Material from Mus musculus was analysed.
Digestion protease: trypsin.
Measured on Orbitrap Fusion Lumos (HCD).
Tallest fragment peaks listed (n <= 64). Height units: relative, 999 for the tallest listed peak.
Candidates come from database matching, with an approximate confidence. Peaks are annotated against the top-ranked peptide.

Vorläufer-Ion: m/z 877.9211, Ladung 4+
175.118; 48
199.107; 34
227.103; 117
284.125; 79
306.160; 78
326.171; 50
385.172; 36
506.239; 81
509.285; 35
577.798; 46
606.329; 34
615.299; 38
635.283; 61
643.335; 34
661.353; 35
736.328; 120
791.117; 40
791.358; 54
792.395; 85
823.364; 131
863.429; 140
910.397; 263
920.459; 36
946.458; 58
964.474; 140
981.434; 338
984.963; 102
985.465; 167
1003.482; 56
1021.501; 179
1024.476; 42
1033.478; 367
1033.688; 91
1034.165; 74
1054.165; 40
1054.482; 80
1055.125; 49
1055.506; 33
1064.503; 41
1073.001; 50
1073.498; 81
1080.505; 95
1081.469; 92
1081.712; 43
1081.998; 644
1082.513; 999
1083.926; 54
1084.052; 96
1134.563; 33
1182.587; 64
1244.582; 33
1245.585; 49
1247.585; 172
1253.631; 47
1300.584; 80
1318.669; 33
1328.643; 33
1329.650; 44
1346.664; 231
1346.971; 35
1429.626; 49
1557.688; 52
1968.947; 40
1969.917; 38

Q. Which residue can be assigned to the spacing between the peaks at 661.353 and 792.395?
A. That is a gap of 131.042, so it matches methionine (M) (residue mass 131.040).

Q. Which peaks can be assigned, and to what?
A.
* 175.12 = y1 +R
* 306.16 = y2 +M
* 506.24 = y4 +AE
* 635.28 = y5 +E
* 736.33 = y6 +T
* 823.36 = y7 +S
* 910.40 = y8 +S
* 981.43 = y9 +A
* 1080.51 = y10 +V
* 1300.58 = y12 +GY
* 1429.63 = y13 +E
* 1557.69 = y14 +Q
* 984.96 = y17++ +PWK
* 1033.48 = y18++ +P
* 661.35 = b6
* 792.40 = b7 +M
* 863.43 = b8 +A
* 964.47 = b9 +T
* 1021.50 = b10 +G
* 1247.59 = b12 +PE
* 1346.66 = b13 +V
* 1024.48 = y18-H2O++
* 1073.00 = y19-H2O++
* 1073.50 = y19-NH3++
* 643.34 = b6-H2O
* 946.46 = b9-H2O
* 1003.48 = b10-H2O
* 615.30 = b12-H2O++
* 1328.64 = b13-H2O
* 1329.65 = b13-NH3
* 1318.67 = a13
* 199.11 = internal PE-CO
* 227.10 = internal PE
* 284.13 = internal GPE
* 326.17 = internal PEV
* 385.17 = internal TGPE
* 509.29 = internal PPWK
* 985.47 = y17++ iso1

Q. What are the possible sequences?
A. KTQTTTMATGPEVPPPWKQEGYVASSTEAEMR (confident, 99%)

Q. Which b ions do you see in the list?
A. b6, b7, b8, b9, b10, b12 and b13.

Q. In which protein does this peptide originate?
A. Titin (Ttn, A2ASS6), residues 328 to 359.

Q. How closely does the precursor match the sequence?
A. m/z calculated: 877.9235. Resulting error: -2.8 ppm.